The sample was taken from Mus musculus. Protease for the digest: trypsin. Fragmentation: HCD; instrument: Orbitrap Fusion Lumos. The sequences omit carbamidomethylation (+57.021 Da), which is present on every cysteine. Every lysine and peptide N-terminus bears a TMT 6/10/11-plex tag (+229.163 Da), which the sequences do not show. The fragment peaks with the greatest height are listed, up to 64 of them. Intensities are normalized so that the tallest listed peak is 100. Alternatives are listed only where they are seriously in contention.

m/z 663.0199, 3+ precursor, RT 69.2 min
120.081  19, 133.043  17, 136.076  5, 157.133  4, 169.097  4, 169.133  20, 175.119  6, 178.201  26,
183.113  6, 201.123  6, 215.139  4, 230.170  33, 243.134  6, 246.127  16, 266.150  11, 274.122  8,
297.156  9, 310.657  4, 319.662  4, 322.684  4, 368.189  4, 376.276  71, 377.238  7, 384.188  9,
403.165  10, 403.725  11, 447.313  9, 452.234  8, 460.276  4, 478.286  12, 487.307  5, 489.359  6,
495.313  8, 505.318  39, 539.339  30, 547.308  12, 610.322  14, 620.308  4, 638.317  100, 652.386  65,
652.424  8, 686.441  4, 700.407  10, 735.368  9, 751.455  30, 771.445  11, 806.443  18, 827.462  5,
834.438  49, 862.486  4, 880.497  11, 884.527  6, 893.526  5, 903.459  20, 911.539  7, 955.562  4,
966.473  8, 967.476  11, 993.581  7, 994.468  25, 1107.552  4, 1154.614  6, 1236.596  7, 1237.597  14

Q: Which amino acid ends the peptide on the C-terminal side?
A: K, lysine.

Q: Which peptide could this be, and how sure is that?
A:
1. FTCPVCLEVFEK (confidence 0.99)

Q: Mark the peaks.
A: 120.081 imm F, 133.043 imm C(cam), 215.139 internal LE-CO, 230.170 intact tag, 243.134 internal LE, 246.127 internal CL-CO, 274.122 internal CL, 376.276 y1, 377.238 b1, 403.165 internal CLE, 460.276 b2-H2O, 478.286 b2, 487.307 y2-H2O, 505.318 y2, 610.322 a3, 620.308 b3-H2O, 638.317 b3, 652.386 y3, 735.368 b4, 751.455 y4, 806.443 a5, 834.438 b5, 862.486 y5-H2O, 880.497 y5, 966.473 a6, 993.581 y6, 994.468 b6, 1107.552 b7, 1236.596 b8